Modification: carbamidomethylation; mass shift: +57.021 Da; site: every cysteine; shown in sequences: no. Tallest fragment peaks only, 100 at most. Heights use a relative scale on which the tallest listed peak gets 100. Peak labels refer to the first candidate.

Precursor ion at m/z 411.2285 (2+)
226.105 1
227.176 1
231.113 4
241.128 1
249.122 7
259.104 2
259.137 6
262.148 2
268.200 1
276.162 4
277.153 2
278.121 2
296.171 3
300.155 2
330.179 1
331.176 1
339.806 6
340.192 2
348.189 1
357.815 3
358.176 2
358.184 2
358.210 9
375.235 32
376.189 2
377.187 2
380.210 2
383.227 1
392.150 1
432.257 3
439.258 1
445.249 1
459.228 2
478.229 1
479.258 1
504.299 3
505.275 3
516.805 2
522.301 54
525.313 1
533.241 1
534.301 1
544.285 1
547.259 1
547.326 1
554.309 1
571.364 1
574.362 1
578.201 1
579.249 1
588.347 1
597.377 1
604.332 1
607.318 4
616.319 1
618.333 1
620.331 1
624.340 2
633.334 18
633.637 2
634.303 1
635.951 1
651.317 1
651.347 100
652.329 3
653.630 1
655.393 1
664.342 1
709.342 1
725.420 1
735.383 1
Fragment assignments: y2 at 276.162, y3 at 375.235, y4 at 522.301, y5 at 651.347, b3 at 300.155, y2-NH3 at 259.137, y3-NH3 at 358.210, y4-H2O at 504.299, y4-NH3 at 505.275, y5-H2O at 633.334, internal FVT-H2O at 330.179, internal FVT at 348.189, internal EFV-H2O at 358.176, internal EFV at 376.189
Best candidate: GIEFVTR
Estimated confidence: 98%
Share of listed intensity explained: 70% | Observed mass: 820.442 Da | Residues the ladder does not order: G1-I2, T6-R7

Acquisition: Sampled organism(s): Caulobacter vibrioides NA1000. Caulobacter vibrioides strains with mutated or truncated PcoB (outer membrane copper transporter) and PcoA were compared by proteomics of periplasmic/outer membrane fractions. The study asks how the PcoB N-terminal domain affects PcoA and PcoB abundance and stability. Sample conditions: strain: NA1000; medium: PYE. Protein cleavage by trypsin. Data were collected on timsTOF Pro.